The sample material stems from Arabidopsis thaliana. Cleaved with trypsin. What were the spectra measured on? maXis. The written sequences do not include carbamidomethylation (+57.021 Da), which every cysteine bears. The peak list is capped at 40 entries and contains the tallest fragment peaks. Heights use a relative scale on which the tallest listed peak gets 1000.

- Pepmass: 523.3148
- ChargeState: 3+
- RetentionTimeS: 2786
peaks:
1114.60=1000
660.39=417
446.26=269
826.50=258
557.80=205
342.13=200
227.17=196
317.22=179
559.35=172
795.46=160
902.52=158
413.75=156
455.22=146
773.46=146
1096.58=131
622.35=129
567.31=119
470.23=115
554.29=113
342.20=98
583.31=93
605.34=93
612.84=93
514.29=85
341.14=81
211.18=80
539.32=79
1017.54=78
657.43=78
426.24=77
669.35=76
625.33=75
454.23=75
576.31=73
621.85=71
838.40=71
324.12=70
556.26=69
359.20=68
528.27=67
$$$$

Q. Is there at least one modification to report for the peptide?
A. Nope.

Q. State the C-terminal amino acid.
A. That is lysine (K).

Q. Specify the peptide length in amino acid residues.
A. Length: 14 residues.

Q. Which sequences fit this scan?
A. ILVKPDELTLEGIK [0.99]

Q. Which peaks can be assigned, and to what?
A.
  227.17 b2+
  317.22 y3+
  342.13 internal-PDE
  446.26 y4+
  455.22 internal-PDEL
  470.23 internal-KPDE
  556.26 internal-PDELT
  557.80 y10++
  559.35 y5+
  612.84 y11-H2O++
  621.85 y11++
  660.39 y6+
  669.35 internal-PDELTL
  795.46 b7+
  902.52 y8+
  1017.54 y9+
  1096.58 y10-H2O+
  1114.60 y10+

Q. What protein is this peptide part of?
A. DEAD-box ATP-dependent RNA helicase 34 (RH34, Q9C8J1), residues 223 to 236 (shared; other genes: 1).

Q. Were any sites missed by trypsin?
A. It has none.